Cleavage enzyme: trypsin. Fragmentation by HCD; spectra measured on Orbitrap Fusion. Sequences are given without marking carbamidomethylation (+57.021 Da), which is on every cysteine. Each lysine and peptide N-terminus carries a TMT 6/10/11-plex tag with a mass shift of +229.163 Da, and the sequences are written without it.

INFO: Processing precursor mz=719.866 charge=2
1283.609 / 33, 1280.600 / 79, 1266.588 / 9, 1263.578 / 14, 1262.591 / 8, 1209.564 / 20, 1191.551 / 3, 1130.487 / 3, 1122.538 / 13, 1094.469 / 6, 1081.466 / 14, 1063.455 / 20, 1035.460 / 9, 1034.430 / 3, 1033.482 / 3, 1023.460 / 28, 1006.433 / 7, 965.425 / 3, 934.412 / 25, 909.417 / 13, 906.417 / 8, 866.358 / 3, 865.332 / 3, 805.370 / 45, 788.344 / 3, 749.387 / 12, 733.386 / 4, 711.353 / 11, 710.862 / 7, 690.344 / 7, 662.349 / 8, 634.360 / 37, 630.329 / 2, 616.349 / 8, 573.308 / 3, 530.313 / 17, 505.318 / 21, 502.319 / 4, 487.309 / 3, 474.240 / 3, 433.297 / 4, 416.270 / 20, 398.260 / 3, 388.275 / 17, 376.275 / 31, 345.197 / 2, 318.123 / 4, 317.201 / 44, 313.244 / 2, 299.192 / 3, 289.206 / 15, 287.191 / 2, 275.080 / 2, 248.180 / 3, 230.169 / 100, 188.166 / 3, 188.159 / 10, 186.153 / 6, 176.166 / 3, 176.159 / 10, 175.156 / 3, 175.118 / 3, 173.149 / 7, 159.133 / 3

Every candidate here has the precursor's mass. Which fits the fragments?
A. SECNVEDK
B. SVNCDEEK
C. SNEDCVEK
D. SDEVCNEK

B, i.e. SVNCDEEK.

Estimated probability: 99%
Fragment ions: cleaved tag (230.169), NC internal (275.080), a1 (289.206), b1 (317.201), y1 (376.275), a2 (388.275), b2-H2O (398.260), b2 (416.270), y2-H2O (487.309), a3 (502.319), y2 (505.318), b3 (530.313), y3-H2O (616.349), y3 (634.360), a4 (662.349), b4 (690.344), prec-H2O²⁺ (710.862), prec-NH3²⁺ (711.353), y4 (749.387), b5-NH3 (788.344), b5 (805.370), a6 (906.417), y5 (909.417), b6 (934.412), y6-NH3 (1006.433), y6 (1023.460), a7 (1035.460), b7 (1063.455), y7 (1122.538)